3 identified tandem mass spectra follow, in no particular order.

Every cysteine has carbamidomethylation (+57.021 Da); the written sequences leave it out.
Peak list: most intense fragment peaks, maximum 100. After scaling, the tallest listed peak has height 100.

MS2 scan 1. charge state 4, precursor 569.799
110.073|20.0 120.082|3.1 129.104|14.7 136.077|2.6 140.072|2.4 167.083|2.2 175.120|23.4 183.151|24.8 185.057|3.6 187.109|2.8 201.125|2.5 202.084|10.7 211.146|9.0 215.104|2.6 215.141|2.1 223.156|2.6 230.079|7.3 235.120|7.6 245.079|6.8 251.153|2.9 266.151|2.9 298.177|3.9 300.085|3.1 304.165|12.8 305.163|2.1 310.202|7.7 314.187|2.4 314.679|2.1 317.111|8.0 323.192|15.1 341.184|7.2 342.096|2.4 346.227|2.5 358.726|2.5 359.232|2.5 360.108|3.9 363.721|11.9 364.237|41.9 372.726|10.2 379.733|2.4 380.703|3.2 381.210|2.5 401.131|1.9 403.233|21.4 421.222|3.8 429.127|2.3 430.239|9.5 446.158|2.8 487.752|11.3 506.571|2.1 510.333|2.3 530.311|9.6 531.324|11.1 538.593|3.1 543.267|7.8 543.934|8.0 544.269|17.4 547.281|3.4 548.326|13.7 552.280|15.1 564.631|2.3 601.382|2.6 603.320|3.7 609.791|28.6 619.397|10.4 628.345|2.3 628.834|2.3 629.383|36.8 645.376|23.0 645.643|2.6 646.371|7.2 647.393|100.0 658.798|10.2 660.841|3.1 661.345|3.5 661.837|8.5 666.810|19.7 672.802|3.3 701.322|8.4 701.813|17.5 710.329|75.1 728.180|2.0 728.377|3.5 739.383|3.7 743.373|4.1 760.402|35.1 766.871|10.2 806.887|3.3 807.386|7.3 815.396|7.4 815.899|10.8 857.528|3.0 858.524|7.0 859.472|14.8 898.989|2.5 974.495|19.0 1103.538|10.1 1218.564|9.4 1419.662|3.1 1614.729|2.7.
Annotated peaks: 110.073 -> immonium H; 175.120 -> y1; 183.151 -> internal PI-28; 187.109 -> internal SV; 201.125 -> internal IS; 202.084 -> internal SN; 211.146 -> internal PI; 215.104 -> internal DV; 223.156 -> internal LH-28; 230.079 -> internal ND; 235.120 -> internal HP; 245.079 -> internal DE; 251.153 -> internal LH; 298.177 -> internal PIS; 304.165 -> y2; 314.187 -> y5-18^2; 314.679 -> y5-17^2; 317.111 -> internal SND; 323.192 -> y5^2; 342.096 -> internal DED-18; 346.227 -> b3-18; 360.108 -> internal DED; 363.721 -> b7-18^2; 364.237 -> b3; 372.726 -> b7^2; 380.703 -> y6^2; 403.233 -> y3; 421.222 -> internal HPSV; 430.239 -> y7^2; 446.158 -> internal SNDE; 487.752 -> y8^2; 530.311 -> b5-18; 531.324 -> y4; 543.267 -> y9-18^2; 543.934 -> y14^3; 548.326 -> b5; 552.280 -> y9^2; 609.791 -> y10^2; 619.397 -> a6; 628.345 -> y5-17; 629.383 -> b6-18; 645.376 -> y5; 647.393 -> b6; 666.810 -> y11^2; 701.322 -> y12-18^2; 701.813 -> y12-17^2; 710.329 -> y12^2; 743.373 -> y6-17; 760.402 -> y6; 766.871 -> y13^2; 806.887 -> y14-17^2; 807.386 -> b15-18^2; 815.396 -> y14^2; 815.899 -> y14^2 iso1; 857.528 -> b8; 859.472 -> y7; 974.495 -> y8; 1103.538 -> y9; 1218.564 -> y10; 1419.662 -> y12
Ranking:
* LLHPSVPISNDEDVDNKVER | firm
Explained intensity: 83%
Observed mass: 2275.167 Da
Order taken from the database: L1-H3, P4-S5

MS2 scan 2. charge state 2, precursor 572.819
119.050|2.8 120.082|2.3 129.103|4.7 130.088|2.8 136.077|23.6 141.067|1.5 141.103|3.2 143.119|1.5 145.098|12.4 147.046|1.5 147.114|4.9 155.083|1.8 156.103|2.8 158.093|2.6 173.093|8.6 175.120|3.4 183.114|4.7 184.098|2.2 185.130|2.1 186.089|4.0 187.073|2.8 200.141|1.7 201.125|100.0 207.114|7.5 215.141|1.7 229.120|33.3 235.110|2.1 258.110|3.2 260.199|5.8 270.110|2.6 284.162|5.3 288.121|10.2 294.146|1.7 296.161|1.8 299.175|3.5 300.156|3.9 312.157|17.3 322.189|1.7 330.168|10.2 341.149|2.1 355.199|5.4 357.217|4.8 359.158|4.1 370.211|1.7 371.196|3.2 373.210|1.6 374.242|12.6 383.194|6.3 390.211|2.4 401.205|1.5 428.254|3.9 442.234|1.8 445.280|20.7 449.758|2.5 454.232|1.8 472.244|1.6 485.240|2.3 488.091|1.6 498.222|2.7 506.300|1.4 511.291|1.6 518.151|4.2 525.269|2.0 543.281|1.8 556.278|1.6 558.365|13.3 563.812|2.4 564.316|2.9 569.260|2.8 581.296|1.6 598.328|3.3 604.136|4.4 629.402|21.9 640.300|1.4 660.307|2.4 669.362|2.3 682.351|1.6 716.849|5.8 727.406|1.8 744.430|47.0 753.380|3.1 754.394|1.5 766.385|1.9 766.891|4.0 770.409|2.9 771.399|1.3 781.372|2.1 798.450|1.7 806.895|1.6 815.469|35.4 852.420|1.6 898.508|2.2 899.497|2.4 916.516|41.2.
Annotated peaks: 129.103 -> y1-18; 130.088 -> y1-17; 145.098 -> internal TA-28; 147.114 -> y1; 155.083 -> internal TA-18; 158.093 -> internal AN-28; 173.093 -> internal TA; 185.130 -> internal AL; 186.089 -> internal AN; 187.073 -> internal AD; 201.125 -> a2; 215.141 -> internal LT; 229.120 -> b2; 258.110 -> internal ADA; 260.199 -> y2; 270.110 -> internal TAD-18; 288.121 -> internal TAD; 299.175 -> internal LAN; 300.156 -> internal DAL; 312.157 -> b3-18; 330.168 -> b3; 357.217 -> y3-17; 359.158 -> internal TADA; 370.211 -> internal ALAN; 371.196 -> internal ADAL; 373.210 -> a4; 374.242 -> y3; 383.194 -> b4-18; 401.205 -> b4; 428.254 -> y4-17; 445.280 -> y4; 449.758 -> y9-18^2; 498.222 -> b5-18; 506.300 -> y10-18^2; 558.365 -> y5; 563.812 -> precursor-18^2; 564.316 -> precursor-18^2 iso1; 569.260 -> b6-18; 629.402 -> y6; 682.351 -> b7-18; 727.406 -> y7-17; 744.430 -> y7; 753.380 -> b8-18; 771.399 -> b8; 815.469 -> y8; 898.508 -> y9-18; 899.497 -> y9-17; 916.516 -> y9
Ranking:
* DLTADALANLK | firm
Explained intensity: 78%
Observed mass: 1143.623 Da
Order taken from the database: D1-L2

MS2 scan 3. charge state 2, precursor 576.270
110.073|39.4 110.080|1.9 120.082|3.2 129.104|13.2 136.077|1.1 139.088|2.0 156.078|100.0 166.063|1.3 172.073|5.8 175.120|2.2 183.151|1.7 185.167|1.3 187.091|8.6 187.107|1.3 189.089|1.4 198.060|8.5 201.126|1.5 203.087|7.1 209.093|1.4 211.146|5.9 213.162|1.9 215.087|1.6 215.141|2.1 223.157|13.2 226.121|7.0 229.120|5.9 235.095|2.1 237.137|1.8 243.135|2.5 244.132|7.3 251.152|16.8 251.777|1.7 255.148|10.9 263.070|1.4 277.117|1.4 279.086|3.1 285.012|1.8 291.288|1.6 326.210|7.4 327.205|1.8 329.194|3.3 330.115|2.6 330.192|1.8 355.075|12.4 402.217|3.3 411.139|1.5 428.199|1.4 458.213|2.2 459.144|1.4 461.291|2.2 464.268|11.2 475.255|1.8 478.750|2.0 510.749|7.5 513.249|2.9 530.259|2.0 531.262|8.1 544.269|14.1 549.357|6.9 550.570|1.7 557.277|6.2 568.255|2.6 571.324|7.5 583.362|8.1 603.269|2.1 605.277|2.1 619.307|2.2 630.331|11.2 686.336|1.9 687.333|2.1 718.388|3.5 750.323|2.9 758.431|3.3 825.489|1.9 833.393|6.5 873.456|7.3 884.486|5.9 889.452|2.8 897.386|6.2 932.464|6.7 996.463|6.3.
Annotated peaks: 110.073 -> immonium H; 120.082 -> immonium F; 156.078 -> y1; 201.126 -> internal VE-28; 215.087 -> b2-64; 229.120 -> internal VE; 237.137 -> y2-18; 244.132 -> internal DK; 255.148 -> y2; 263.070 -> internal M[Oxidation]D; 279.086 -> b2; 330.115 -> b3-64; 402.217 -> y3; 458.213 -> b4-64; 478.750 -> y8-64^2; 510.749 -> y8^2; 513.249 -> y4-18; 531.262 -> y4; 544.269 -> precursor-64^2; 557.277 -> b5-64; 603.269 -> b5-18; 630.331 -> y5; 750.323 -> b6; 758.431 -> y6; 833.393 -> b7-64; 873.456 -> y7; 897.386 -> b7; 932.464 -> b8-64; 996.463 -> b8
Ranking:
* MM[Oxidation]DKVEFVH | good
* M[Oxidation]MDKVEFVH | speculative
Positional isomers that this scan does not fully resolve.
Explained intensity: 56%
Observed mass: 1150.525 Da
Order taken from the database: none

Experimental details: The analysed material came from Homo sapiens. Which fragmentation method? HCD.